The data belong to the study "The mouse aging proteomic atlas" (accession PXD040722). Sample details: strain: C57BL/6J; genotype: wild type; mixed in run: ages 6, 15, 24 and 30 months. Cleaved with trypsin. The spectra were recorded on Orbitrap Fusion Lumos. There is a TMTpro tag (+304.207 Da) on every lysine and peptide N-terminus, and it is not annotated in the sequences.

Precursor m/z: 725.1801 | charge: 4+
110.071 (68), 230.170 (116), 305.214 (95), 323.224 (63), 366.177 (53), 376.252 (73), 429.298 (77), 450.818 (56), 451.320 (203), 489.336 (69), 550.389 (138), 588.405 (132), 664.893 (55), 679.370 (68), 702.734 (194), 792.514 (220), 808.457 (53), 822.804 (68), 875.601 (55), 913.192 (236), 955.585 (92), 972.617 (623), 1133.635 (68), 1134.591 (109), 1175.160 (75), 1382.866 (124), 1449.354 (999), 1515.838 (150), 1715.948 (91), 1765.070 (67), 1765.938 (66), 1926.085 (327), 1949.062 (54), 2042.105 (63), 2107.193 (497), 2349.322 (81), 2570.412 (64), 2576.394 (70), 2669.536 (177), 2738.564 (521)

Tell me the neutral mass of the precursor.
Evaluating 4 × (m/z − 1.00728) gives 2896.691 Da.

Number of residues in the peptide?
Number of residues: 20.

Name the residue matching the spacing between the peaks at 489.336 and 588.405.
The difference is 99.069, which corresponds to valine (V), residue mass 99.068.

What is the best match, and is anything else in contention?
ALVIRDPITVPERPEDLEVK, probability 99%

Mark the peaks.
whole tag = 305.214; b1 = 376.252; b5++ = 429.298; y1 = 451.320; b2 = 489.336; y2 = 550.389; b3 = 588.405; b16+++ = 702.734; y4 = 792.514; b6-NH3 = 955.585; b6 = 972.617; y7 = 1133.635; b10 = 1382.866; parent++ = 1449.354; y10 = 1515.838; y12 = 1715.948; b13 = 1765.070; y14 = 1926.085

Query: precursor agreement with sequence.
The error is +1.0 ppm relative to the theoretical m/z of 725.1793.

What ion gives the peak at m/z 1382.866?
At m/z 1382.866 the ion is b10, which denotes the first 10 residues (ALVIRDPITV), charge 1+.